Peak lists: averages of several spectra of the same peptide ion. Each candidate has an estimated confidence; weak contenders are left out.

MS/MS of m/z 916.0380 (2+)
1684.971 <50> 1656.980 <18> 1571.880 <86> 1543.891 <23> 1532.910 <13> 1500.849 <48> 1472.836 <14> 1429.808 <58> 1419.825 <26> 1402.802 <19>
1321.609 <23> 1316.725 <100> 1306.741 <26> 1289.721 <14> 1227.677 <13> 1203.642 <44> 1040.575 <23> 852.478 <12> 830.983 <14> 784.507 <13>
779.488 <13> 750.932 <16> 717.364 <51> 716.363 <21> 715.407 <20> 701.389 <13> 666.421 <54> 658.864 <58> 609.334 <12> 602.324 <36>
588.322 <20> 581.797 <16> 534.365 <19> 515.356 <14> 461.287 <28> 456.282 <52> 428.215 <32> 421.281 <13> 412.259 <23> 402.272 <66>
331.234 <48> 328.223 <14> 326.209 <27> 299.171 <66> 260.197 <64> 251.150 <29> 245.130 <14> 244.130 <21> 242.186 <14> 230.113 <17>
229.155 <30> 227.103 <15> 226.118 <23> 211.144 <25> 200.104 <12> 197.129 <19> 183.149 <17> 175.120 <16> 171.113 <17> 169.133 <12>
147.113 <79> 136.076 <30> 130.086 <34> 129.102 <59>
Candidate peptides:
#1 VAQIITEREYLIAALK, probability 0.99
Formula: C84H143N21O24 | Bond coverage: 11 of 15 | Residues whose order the peaks leave open: V1-A2, T6-E9
Fragment matches: y(1)-H2O = 129.102 | y(1)-NH3 = 130.086 | immonium Y = 136.076 | y(1) = 147.113 | b(2) = 171.113 | internal-AQ = 200.104 | y(2)-H2O = 242.186 | y(2) = 260.197 | b(3) = 299.171 | internal-IIT = 328.223 | y(3) = 331.234 | y(4) = 402.272 | b(4) = 412.259 | internal-QIIT = 456.282 | y(5) = 515.356 | b(10)²⁺ = 602.324 | b(11)²⁺ = 658.864 | b(12)²⁺ = 715.407 | b(13)²⁺ = 750.932 | y(14)²⁺ = 830.983 | b(9) = 1040.575 | b(10) = 1203.642 | y(11)-NH3 = 1289.721 | y(11) = 1306.741 | b(11) = 1316.725 | y(12)-NH3 = 1402.802 | y(12) = 1419.825 | b(12) = 1429.808 | a(13) = 1472.836 | b(13) = 1500.849 | y(13) = 1532.910 | a(14) = 1543.891 | b(14) = 1571.880 | a(15) = 1656.980 | b(15) = 1684.971

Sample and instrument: The sample under study is from Escherichia coli. The fragments were produced by HCD.